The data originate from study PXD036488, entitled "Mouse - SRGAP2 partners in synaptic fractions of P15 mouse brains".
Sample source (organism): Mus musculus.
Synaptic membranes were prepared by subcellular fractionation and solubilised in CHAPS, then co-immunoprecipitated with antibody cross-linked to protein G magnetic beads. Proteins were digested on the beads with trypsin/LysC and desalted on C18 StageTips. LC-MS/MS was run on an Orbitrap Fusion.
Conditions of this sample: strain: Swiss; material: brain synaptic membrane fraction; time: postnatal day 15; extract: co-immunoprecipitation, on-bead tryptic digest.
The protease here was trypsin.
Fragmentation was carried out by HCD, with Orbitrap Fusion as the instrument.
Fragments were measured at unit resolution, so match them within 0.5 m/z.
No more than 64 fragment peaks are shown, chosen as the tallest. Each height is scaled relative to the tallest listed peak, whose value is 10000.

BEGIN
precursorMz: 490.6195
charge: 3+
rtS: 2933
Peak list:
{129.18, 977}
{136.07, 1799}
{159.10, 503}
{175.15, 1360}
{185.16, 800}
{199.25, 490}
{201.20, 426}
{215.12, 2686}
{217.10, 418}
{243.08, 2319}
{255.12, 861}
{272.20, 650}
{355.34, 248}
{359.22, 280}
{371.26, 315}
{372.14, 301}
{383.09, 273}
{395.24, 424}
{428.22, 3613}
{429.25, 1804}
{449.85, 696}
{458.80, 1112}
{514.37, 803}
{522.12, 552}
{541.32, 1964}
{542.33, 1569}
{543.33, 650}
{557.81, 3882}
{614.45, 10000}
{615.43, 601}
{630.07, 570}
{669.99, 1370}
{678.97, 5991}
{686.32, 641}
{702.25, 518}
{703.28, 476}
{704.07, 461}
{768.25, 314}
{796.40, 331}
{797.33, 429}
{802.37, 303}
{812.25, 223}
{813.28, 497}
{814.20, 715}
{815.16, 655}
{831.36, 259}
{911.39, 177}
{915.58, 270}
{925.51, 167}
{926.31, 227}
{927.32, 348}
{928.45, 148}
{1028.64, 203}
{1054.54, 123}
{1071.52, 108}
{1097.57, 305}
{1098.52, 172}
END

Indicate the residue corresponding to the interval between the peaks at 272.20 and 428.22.
The residue matching the gap of 156.02 is arginine (R), residue mass 156.10.

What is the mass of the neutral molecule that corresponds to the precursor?
1468.837 Da, i.e. (m/z − 1.00728) × 3.

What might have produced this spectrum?
LTIVNSSVLDRPR
Est. probability: 99%

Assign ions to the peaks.
175.15: y1
215.12: b2
255.12: y2-17
272.20: y2
428.22: y3
541.32: b5
669.99: y12-18^2
678.97: y12^2
796.40: b8-18

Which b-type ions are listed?
b2 and b5.